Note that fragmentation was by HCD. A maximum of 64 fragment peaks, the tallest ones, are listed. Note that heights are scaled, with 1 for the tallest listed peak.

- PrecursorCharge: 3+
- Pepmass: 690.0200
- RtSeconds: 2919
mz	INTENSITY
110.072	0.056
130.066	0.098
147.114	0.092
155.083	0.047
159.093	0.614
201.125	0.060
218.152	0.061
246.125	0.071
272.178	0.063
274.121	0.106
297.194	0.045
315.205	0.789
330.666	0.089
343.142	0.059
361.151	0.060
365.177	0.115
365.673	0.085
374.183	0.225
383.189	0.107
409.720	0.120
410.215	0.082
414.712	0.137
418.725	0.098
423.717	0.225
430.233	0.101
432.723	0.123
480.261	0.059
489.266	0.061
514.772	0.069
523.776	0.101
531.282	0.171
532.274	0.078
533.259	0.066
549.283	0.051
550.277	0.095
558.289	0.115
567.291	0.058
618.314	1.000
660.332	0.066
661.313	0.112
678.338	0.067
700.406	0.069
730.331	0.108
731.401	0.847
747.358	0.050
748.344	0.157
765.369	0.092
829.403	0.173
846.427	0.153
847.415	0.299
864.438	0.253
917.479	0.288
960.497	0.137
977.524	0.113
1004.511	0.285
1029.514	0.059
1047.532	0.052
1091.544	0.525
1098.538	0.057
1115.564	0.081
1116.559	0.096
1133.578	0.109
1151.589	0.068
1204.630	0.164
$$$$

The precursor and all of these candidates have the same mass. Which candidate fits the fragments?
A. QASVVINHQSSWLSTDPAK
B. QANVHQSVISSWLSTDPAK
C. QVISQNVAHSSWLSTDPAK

Select B (QANVHQSVISSWLSTDPAK). Number of matched b and y ions: 13 for A, 20 for B and 14 for C.

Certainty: very likely
Identified fragments: 147.114 [y(1)]; 218.152 [y(2)]; 315.205 [y(3)]; 430.233 [y(4)]; 531.282 [y(5)]; 618.314 [y(6)]; 731.401 [y(7)]; 917.479 [y(8)]; 1004.511 [y(9)]; 1091.544 [y(10)]; 1204.630 [y(11)]; 550.277 [b(5)]; 678.338 [b(6)]; 765.369 [b(7)]; 383.189 [b(7)++]; 864.438 [b(8)]; 432.723 [b(8)++]; 977.524 [b(9)]; 489.266 [b(9)++]; 1151.589 [b(11)]; 201.125 [y(2)-NH3]; 297.194 [y(3)-H2O]; 660.332 [b(6)-H2O]; 661.313 [b(6)-NH3]; 330.666 [b(6)-H2O++]; 747.358 [b(7)-H2O]; 748.344 [b(7)-NH3]; 374.183 [b(7)-H2O++]; 846.427 [b(8)-H2O]; 847.415 [b(8)-NH3]; 423.717 [b(8)-H2O++]; 960.497 [b(9)-NH3]; 480.261 [b(9)-H2O++]; 1047.532 [b(10)-NH3]; 523.776 [b(10)-H2O++]; 1133.578 [b(11)-H2O]; 567.291 [b(11)-H2O++]; 246.125 [int(SW-CO)]; 274.121 [int(SW)]; 343.142 [int(SSW-H2O)]; 361.151 [int(SSW)]; 110.072 [imm H]; 159.093 [imm W]